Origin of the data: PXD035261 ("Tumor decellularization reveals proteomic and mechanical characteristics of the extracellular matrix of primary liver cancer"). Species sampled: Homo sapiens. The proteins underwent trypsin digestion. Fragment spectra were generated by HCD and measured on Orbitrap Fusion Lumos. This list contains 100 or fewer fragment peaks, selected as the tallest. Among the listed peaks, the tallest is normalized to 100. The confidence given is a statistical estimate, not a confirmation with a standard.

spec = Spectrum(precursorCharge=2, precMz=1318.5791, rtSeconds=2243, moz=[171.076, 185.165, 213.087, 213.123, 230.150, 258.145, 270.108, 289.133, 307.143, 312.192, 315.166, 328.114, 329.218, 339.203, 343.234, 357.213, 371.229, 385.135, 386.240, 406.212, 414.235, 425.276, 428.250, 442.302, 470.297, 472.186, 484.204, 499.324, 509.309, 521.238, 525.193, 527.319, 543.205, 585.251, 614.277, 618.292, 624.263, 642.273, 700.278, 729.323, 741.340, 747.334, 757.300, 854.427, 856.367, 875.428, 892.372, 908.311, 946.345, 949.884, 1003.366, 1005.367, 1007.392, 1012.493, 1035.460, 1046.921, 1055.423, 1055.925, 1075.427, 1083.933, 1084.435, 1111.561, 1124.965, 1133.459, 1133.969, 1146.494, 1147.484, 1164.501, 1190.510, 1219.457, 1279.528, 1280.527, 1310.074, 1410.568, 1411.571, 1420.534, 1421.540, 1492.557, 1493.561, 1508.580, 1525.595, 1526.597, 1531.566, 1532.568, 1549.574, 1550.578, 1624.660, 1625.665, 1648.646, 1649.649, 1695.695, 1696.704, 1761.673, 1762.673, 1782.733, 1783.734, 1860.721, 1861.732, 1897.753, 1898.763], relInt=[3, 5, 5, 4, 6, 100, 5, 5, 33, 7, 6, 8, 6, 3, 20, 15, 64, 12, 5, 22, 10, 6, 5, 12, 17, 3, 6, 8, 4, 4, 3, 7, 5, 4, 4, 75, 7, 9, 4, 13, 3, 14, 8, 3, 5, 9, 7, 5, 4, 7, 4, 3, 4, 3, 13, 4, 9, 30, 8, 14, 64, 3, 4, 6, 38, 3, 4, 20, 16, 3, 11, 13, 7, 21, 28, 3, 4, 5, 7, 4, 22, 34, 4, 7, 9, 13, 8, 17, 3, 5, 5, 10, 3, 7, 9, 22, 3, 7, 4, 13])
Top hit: SGIIVGPDDSAVDMDEC(cam)KEPDVC(cam)K
P(correct): 0.99
Elemental formula: C107H174N28O43S3
Calculated mass: 2635.1452 Da
Precursor mass error: -0.6 ppm
Interpreted peaks: {"213.087": "internal PD", "230.150": "a3", "258.145": "b3", "270.108": "internal GPD", "289.133": "y2-H2O", "307.143": "y2", "328.114": "internal PDD", "343.234": "a4", "371.229": "b4", "385.135": "internal GPDD", "406.212": "y3", "442.302": "a5", "470.297": "b5", "472.186": "internal PDVC(cam)", "499.324": "a6", "509.309": "b6-H2O", "521.238": "y4", "527.319": "b6", "585.251": "internal PDDSAV", "618.292": "y5", "729.323": "y6-H2O", "747.334": "y6", "854.427": "b9", "875.428": "y7", "1012.493": "b11", "1035.460": "y8", "1055.423": "y18++", "1075.427": "y19-NH3++", "1083.933": "y19++", "1111.561": "b12", "1133.459": "y20++", "1146.494": "y9-H2O", "1147.484": "y9-NH3", "1164.501": "y9", "1279.528": "y10", "1280.527": "y10 iso1", "1310.074": "prec-NH3++", "1410.568": "y11", "1411.571": "y11 iso1", "1508.580": "y12-NH3", "1525.595": "y12", "1526.597": "y12 iso1", "1624.660": "y13", "1695.695": "y14", "1696.704": "y14 iso1", "1782.733": "y15", "1897.753": "y16"}